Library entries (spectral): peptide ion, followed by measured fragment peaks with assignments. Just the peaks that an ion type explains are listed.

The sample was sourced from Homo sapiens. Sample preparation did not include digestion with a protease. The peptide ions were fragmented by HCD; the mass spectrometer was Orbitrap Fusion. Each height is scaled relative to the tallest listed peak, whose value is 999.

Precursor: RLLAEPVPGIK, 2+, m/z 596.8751
86.096 = 263 (imm(L/I))
127.086 = 48 (internal PG-CO)
129.102 = 261 (y1-H2O)
130.086 = 193 (y1-NH3)
147.113 = 272 (y1)
155.081 = 367 (internal PG)
253.166 = 59 (b2-NH3)
260.197 = 110 (y2)
268.166 = 139 (internal PGI)
317.218 = 90 (y3)
366.250 = 46 (b3-NH3)
396.261 = 47 (y4-H2O)
414.271 = 827 (y4)
426.319 = 51 (a4)
437.287 = 67 (b4-NH3)
454.313 = 126 (b4)
555.362 = 201 (a5)
566.330 = 140 (b5-NH3)
583.356 = 806 (b5)
588.366 = 49 (precursor-NH3^2)
610.392 = 75 (y6)
663.378 = 52 (b6-NH3)
680.408 = 100 (b6)
751.482 = 999 (a7)
762.450 = 70 (b7-NH3)
779.477 = 982 (b7)
905.556 = 100 (a9)
933.551 = 396 (b9)
1018.640 = 243 (a10)
1046.635 = 168 (b10)
Probability correct: 0.99

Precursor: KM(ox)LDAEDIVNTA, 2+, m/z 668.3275
173.092 = 121 (y2-H2O)
188.103 = 86 (internal NT-CO)
191.103 = 358 (y2)
201.087 = 96 (internal AE)
212.139 = 74 (b2-CH4SO)
214.119 = 85 (internal VN)
216.098 = 238 (internal NT)
276.138 = 51 (b2)
287.135 = 263 (y3-H2O)
288.119 = 145 (y3-NH3)
305.146 = 212 (y3)
316.114 = 58 (internal DAE)
386.203 = 55 (y4-H2O)
404.215 = 69 (y4)
504.249 = 74 (b4)
516.257 = 57 (b9^2)
573.280 = 158 (b10^2)
575.287 = 81 (b5)
614.799 = 89 (b11-H2O^2)
623.803 = 853 (b11^2)
659.322 = 999 (precursor-H2O^2)
704.329 = 126 (b6)
755.357 = 186 (b7-CH4SO)
819.356 = 536 (b7)
868.440 = 159 (b8-CH4SO)
932.439 = 640 (b8)
967.509 = 216 (b9-CH4SO)
1031.508 = 713 (b9)
1081.555 = 51 (b10-CH4SO)
1145.550 = 320 (b10)
Probability correct: 0.99

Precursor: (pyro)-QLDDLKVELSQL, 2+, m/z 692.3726
101.071 = 170 (imm(Q))
132.102 = 286 (y1)
197.128 = 369 (a2)
201.123 = 187 (internal LS)
216.098 = 344 (internal SQ)
225.123 = 183 (b2)
242.150 = 291 (y2-H2O)
243.134 = 352 (y2-NH3)
260.160 = 331 (y2)
330.166 = 275 (y3-NH3)
340.150 = 179 (b3)
347.192 = 363 (y3)
455.177 = 699 (b4)
460.277 = 172 (y4)
470.297 = 244 (internal LKVE)
514.288 = 163 (y9-NH3^2)
519.280 = 262 (b9^2)
540.265 = 176 (a5)
553.790 = 301 (b10-H2O^2)
562.797 = 265 (b10^2)
568.261 = 429 (b5)
571.308 = 127 (y5-H2O)
617.819 = 482 (b11-H2O^2)
626.824 = 190 (b11^2)
683.365 = 334 (precursor-H2O^2)
777.413 = 138 (b7-H2O)
795.424 = 392 (b7)
816.482 = 218 (y7)
924.466 = 999 (b8)
1037.550 = 995 (b9)
1106.572 = 192 (b10-H2O)
1124.581 = 422 (b10)
1252.641 = 215 (b11)
Probability correct: 0.99

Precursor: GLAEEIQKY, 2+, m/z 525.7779
84.044 = 119 (imm(E-H2O))
84.081 = 205 (imm(K-NH3))
86.096 = 999 (imm(L/I))
101.071 = 79 (imm(Q))
102.055 = 105 (imm(E))
136.076 = 493 (imm(Y))
143.118 = 414 (a2)
171.113 = 245 (b2)
182.081 = 87 (y1)
201.087 = 97 (internal AE)
242.150 = 103 (b3)
310.177 = 124 (y2)
680.363 = 79 (y5)
809.406 = 114 (y6)
869.474 = 96 (b8)
880.442 = 250 (y7)
Probability correct: 0.99